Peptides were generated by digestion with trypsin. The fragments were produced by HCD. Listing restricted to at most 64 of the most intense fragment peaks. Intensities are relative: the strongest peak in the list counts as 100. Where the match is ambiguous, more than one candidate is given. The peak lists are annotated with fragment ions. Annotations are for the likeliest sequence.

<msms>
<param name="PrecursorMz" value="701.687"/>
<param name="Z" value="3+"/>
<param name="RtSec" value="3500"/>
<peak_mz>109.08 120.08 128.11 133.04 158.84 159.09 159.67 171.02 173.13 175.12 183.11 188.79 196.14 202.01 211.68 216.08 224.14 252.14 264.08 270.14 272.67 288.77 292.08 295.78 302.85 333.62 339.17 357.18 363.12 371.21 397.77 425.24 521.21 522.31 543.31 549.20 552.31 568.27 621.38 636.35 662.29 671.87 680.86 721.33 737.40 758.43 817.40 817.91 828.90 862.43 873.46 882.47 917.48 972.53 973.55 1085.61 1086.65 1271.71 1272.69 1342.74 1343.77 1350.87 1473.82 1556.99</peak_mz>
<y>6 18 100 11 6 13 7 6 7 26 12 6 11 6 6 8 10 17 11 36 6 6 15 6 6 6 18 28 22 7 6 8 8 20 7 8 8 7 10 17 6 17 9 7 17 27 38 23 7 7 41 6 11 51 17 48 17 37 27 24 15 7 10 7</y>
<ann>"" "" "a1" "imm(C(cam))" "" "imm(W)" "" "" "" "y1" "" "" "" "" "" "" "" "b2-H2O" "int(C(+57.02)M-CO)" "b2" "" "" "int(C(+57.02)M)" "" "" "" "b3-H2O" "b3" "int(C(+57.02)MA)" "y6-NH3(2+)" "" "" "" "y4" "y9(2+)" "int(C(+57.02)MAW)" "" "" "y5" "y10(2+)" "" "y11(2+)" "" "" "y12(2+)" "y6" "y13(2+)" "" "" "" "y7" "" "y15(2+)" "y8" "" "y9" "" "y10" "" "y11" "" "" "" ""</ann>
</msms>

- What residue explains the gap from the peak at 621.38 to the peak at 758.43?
  Taking the difference yields 137.05, in agreement with histidine (H), residue mass 137.06.

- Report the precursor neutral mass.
  Subtract 1.00728 from the m/z and multiply the result by 3: 2102.039 Da.

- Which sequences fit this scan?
  (+42.01)-LNSLC(+57.02)MAWLVDHVYAIR
Estimated probability: 0.99